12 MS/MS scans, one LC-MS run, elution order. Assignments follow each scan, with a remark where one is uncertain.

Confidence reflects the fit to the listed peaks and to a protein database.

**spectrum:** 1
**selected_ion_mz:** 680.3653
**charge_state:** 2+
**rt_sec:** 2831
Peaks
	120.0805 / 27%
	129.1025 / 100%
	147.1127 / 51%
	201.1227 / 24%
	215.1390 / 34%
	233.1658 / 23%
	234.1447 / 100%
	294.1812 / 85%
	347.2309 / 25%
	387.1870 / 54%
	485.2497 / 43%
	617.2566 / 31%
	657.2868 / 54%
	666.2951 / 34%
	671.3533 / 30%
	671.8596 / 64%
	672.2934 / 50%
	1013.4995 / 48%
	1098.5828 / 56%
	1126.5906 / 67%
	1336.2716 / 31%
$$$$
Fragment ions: {"129.10": "y1-H2O+", "147.11": "y1+", "234.14": "y2+", "347.23": "y3+", "671.35": "prec-H2O++", "1013.50": "b9+", "1098.58": "a10+", "1126.59": "b10+"}
Proposed peptide: NADRIINESLSK
ID confidence: 0.90
Bonds covered: 3 of 11
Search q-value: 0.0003
Stretches of unproven order: N1-S9

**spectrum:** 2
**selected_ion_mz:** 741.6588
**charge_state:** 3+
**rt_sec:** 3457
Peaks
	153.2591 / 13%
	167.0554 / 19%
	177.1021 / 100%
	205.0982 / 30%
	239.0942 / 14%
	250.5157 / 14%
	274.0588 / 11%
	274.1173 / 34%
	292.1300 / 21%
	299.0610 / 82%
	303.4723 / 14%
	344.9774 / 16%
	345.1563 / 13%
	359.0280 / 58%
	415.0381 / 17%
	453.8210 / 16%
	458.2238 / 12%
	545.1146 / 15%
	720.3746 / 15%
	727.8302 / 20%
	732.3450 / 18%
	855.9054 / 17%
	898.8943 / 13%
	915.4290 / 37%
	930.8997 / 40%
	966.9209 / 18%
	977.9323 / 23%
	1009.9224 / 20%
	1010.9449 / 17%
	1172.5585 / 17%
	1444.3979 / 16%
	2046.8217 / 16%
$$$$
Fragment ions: {"177.10": "a2+", "205.10": "b2+", "274.12": "b3-H2O+", "292.13": "b3+", "345.16": "b4-H2O+", "458.22": "y8++", "915.43": "y8+", "930.90": "y17++", "977.93": "y19-CH4SO++", "1009.92": "y19++"}
Proposed peptide: GFSAGGDIHMM(ox)TSPHDSGQFK
ID confidence: 0.35
Other candidates: GFSAGGDIHM(ox)MTSPHDSGQFK (confidence 0.25)

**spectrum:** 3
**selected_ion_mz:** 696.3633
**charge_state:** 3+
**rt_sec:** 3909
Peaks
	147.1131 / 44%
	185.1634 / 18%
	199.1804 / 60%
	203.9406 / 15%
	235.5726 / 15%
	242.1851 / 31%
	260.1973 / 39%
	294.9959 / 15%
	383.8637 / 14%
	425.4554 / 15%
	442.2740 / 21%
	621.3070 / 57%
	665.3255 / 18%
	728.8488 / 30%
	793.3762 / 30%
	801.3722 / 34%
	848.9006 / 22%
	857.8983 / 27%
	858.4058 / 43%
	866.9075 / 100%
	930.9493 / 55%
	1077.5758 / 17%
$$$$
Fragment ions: {"147.11": "y1+", "199.18": "a2+", "242.19": "y2-H2O+", "260.20": "y2+", "728.85": "y13++", "793.38": "y14++", "801.37": "b14++", "848.90": "b15-H2O++", "857.90": "b15++", "858.41": "y15-NH3++", "866.91": "y15++", "930.95": "y16++"}
Proposed peptide: ILKFEGC(cam)YHGHGDSLLIK
ID confidence: 0.90
Bonds covered: 8 of 17
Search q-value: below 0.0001
Stretches of unproven order: G6-S14

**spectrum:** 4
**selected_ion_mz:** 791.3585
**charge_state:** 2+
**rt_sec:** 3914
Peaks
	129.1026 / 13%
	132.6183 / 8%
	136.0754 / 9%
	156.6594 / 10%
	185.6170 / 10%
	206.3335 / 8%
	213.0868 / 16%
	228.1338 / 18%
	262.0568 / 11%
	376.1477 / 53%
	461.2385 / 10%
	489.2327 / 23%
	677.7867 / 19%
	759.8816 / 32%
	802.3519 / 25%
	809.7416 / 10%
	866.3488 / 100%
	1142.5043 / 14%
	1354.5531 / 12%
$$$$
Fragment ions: {"129.10": "y1-H2O+", "136.08": "immonium Y", "213.09": "int PD", "228.13": "b2+", "376.15": "y7-H2O++", "489.23": "int PDYL", "677.79": "y12++", "866.35": "y8+", "1142.50": "y10+"}
Proposed peptide: INPDYLPDDM(ox)ASSK
ID confidence: 0.60

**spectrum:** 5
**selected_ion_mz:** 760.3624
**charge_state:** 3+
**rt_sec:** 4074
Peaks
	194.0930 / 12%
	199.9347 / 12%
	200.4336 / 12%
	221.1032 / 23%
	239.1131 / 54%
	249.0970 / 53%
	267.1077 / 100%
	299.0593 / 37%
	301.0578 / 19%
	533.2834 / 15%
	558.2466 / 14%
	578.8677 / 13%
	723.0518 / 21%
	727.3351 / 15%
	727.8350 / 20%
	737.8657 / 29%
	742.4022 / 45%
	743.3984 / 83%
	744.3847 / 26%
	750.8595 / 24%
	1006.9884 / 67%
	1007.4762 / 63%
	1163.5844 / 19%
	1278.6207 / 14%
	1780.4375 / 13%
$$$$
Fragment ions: {"239.11": "a2+", "249.10": "b2-H2O+", "267.11": "b2+", "1006.99": "y16++", "1163.58": "y9+", "1278.62": "y10+"}
Proposed peptide: HEPFTNFQDQKNIEEFQK
ID confidence: 0.60

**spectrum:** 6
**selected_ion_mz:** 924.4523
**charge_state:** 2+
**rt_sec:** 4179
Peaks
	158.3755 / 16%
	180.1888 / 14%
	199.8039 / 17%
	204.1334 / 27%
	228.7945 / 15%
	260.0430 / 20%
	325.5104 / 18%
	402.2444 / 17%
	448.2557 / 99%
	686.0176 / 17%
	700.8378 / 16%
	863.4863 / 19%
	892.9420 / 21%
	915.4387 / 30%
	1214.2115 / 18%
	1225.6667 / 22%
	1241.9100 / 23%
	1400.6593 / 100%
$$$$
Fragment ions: {"204.13": "y2+", "448.26": "y4+", "700.84": "b12++", "915.44": "prec-H2O++", "1400.66": "b12+"}
Proposed peptide: DKMNQLRDNGIDPFGK
ID confidence: 0.60

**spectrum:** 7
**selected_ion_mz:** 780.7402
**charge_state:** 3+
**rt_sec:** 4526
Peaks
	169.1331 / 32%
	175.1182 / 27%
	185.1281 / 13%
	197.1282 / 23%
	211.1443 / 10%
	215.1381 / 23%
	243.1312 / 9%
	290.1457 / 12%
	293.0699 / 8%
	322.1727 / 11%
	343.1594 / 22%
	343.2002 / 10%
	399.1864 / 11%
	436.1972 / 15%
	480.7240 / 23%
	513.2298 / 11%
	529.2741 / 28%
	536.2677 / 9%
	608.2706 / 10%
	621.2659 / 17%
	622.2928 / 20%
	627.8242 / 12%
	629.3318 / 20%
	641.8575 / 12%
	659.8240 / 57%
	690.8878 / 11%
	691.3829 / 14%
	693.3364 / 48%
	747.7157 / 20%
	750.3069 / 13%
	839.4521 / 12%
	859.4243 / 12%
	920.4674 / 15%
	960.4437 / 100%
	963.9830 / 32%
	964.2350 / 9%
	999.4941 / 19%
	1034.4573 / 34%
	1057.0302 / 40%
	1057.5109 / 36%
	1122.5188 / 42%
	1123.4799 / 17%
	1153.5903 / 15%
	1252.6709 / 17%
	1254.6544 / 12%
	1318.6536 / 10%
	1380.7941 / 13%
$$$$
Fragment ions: {"175.12": "y1+", "211.14": "b2-NH3+", "290.15": "y2+", "343.20": "b3+", "480.72": "y8++", "536.27": "y9-NH3++", "621.27": "y5+", "690.89": "b12++", "747.72": "y19+++", "750.31": "y6+", "960.44": "y8+", "963.98": "y16++", "1057.03": "y18++", "1252.67": "b11+"}
Proposed peptide: VKDAPLKEIEEKPLEMAEDR
ID confidence: 0.90
Bonds covered: 10 of 19
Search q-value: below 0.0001
Stretches of unproven order: P5-E11, P13-L14, M16-E18

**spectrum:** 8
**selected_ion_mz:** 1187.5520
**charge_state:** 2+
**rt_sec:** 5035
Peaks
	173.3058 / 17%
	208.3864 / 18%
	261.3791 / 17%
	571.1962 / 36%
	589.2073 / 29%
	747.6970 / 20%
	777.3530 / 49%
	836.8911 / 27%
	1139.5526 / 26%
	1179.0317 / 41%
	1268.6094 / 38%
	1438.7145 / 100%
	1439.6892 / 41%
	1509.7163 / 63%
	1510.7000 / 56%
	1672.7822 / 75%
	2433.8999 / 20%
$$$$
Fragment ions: {"571.20": "b5-H2O+", "589.21": "b5+", "777.35": "y7+", "836.89": "y15++", "1139.55": "y10+", "1179.03": "prec-NH3++", "1268.61": "y11+", "1438.71": "y13+", "1509.72": "y14+", "1672.78": "y15+"}
Proposed peptide: ENTEDIYAGIEYAKGSEEVEK
ID confidence: 0.90
Bonds covered: 7 of 20
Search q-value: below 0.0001
Stretches of unproven order: E1-D5, G9-I10, Y12-K14, G15-K21

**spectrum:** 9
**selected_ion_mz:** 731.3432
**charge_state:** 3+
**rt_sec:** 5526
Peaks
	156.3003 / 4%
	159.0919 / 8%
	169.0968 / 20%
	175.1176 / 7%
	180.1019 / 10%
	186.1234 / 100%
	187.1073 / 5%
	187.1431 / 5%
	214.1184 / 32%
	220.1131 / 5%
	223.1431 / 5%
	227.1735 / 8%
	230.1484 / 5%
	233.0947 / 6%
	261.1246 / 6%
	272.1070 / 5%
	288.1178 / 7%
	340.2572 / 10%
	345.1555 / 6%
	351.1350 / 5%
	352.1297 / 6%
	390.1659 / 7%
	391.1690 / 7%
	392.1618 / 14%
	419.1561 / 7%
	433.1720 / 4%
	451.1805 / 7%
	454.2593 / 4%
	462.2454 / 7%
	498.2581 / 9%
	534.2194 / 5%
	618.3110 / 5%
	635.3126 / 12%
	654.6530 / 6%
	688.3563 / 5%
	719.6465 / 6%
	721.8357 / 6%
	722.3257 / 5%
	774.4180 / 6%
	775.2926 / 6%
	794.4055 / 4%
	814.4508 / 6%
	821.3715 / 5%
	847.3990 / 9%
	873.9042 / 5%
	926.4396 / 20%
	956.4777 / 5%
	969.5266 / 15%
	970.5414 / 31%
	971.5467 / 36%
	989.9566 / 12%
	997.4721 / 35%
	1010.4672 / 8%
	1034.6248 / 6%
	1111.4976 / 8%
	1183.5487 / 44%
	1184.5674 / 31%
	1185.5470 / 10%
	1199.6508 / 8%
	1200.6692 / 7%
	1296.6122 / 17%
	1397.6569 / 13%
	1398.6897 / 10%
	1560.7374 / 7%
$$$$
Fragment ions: {"159.09": "immonium W", "186.12": "a2+", "214.12": "b2+", "230.15": "y2-H2O+", "233.09": "int MT", "288.12": "int TGE", "345.16": "b3+", "419.16": "int MTGE", "451.18": "int TGEY", "498.26": "y4+", "635.31": "y5+", "873.90": "y14++", "926.44": "y7+", "989.96": "y16++", "997.47": "y8+", "1183.55": "y9+", "1296.61": "y10+", "1560.74": "y12+"}
Proposed peptide: NVMTGEYTIWAYQHSYTK
ID confidence: 0.99
Bonds covered: 10 of 17
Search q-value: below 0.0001
Stretches of unproven order: N1-V2, G5-E6, Y7-T8, Y12-Q13, S15-K18

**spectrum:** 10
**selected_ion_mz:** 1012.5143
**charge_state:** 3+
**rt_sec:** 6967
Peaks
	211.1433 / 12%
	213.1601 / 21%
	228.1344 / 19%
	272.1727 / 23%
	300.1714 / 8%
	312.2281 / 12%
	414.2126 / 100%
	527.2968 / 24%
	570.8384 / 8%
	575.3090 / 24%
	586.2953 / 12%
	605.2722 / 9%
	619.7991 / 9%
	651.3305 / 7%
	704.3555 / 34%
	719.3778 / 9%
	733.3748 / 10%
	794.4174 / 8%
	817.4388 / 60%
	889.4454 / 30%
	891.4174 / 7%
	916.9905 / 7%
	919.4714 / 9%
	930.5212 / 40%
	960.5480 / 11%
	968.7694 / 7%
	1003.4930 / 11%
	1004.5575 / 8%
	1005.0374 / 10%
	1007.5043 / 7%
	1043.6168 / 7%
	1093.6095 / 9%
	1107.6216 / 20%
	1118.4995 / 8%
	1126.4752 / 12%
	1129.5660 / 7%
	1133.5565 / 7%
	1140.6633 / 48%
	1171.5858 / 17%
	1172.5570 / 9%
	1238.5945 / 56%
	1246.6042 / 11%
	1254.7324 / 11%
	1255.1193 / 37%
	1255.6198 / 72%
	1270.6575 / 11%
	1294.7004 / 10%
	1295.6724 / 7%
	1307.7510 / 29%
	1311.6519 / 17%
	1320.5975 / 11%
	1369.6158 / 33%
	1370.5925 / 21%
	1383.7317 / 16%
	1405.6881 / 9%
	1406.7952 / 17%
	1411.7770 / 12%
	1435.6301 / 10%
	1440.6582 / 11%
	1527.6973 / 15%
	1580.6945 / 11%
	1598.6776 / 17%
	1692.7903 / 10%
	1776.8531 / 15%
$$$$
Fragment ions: {"228.13": "b2+", "414.21": "b3+", "527.30": "b4+", "570.84": "y11++", "575.31": "y6+", "605.27": "int PFTQM", "704.36": "y7+", "817.44": "y8+", "891.42": "b14++", "930.52": "y9+", "1043.62": "y10+", "1140.66": "y11+", "1246.60": "y22-NH3++", "1255.12": "y22++", "1255.62": "y22++ M+1", "1311.65": "y23++", "1383.73": "y13+", "1776.85": "y16+"}
Proposed peptide: NLWLPFTQMKDYDENPLIIESGNGIK
ID confidence: 0.90
Bonds covered: 12 of 25
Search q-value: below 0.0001
Stretches of unproven order: N1-L2, P5-K10, D11-D13, S21-K26

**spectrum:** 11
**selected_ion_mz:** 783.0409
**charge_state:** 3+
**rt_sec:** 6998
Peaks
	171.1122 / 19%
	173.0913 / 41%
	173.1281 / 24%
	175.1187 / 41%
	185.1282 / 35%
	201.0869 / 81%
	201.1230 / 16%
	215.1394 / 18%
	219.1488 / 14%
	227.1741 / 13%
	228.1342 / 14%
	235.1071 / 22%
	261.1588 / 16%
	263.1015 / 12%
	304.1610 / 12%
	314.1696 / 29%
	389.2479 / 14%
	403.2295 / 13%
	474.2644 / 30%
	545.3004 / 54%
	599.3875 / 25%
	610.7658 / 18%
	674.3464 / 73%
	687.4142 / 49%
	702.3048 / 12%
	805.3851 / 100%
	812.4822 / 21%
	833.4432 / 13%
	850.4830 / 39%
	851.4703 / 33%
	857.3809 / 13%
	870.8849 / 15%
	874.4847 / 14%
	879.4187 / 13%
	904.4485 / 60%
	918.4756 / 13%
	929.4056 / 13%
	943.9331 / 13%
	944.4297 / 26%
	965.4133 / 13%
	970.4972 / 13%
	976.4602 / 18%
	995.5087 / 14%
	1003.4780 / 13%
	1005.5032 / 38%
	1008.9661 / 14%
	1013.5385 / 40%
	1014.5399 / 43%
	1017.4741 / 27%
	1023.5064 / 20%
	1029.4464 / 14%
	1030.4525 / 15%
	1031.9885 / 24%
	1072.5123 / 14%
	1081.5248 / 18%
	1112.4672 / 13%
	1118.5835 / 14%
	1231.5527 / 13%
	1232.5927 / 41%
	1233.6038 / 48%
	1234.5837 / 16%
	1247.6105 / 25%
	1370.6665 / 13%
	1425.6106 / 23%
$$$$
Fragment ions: {"171.11": "int AV", "173.09": "a2+", "173.13": "int TV-CO", "175.12": "y1+", "201.09": "b2+", "201.12": "int TV", "215.14": "int LT", "228.13": "int NL", "261.16": "int IF", "304.16": "y2+", "314.17": "b3+", "403.23": "y3+", "474.26": "y4+", "545.30": "y5+", "674.35": "y6+", "805.39": "y7+", "879.42": "y15++", "904.45": "y8+", "943.93": "y16++", "944.43": "y16++ M+1", "1005.50": "y9+", "1008.97": "y17-NH3++", "1017.47": "y17++", "1118.58": "y10+"}
Proposed peptide: AEIFEQMEHNLTVMEAAVER
ID confidence: 0.99
Bonds covered: 14 of 19
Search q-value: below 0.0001
Stretches of unproven order: A1-E2, Q6-N10

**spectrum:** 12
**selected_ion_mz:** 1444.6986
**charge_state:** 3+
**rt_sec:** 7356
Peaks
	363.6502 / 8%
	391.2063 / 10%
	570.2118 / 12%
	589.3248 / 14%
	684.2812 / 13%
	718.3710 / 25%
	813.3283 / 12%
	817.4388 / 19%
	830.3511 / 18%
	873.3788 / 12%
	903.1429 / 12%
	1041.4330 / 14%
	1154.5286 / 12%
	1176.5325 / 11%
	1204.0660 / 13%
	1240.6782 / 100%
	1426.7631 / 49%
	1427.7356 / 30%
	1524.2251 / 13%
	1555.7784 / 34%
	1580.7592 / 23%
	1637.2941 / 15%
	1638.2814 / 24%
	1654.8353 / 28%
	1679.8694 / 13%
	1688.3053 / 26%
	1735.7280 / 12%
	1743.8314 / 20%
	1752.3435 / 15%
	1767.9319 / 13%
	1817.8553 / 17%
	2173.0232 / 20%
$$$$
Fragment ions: {"570.21": "b6-H2O+", "589.32": "y5+", "684.28": "b7-NH3+", "718.37": "y6+", "813.33": "b8-NH3+", "817.44": "y7+", "830.35": "b8+", "1041.43": "b10-H2O+", "1154.53": "b11-H2O+", "1204.07": "y21++", "1240.68": "y11+", "1426.76": "y13+", "1555.78": "y14+", "1580.76": "y27++", "1637.29": "y28++", "1654.84": "y15+", "1767.93": "y16+"}
Proposed peptide: AGQTDDLEQTINYAELYHVC(cam)QDIVEGEPVNLVETLAER
ID confidence: 0.90
Bonds covered: 12 of 37
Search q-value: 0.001
Stretches of unproven order: A1-E8, Q9-T10, N12-Y17, H18-D22, G26-E27, P28-L31, T34-R38

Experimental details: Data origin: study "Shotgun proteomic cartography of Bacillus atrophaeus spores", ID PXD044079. Material from Bacillus atrophaeus ATCC 9372 was analysed. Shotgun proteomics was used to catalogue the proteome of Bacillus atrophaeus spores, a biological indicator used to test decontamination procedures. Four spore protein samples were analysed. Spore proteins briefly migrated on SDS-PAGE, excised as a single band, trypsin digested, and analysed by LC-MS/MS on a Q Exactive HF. The digestion used trypsin. Recorded on Q Exactive HF.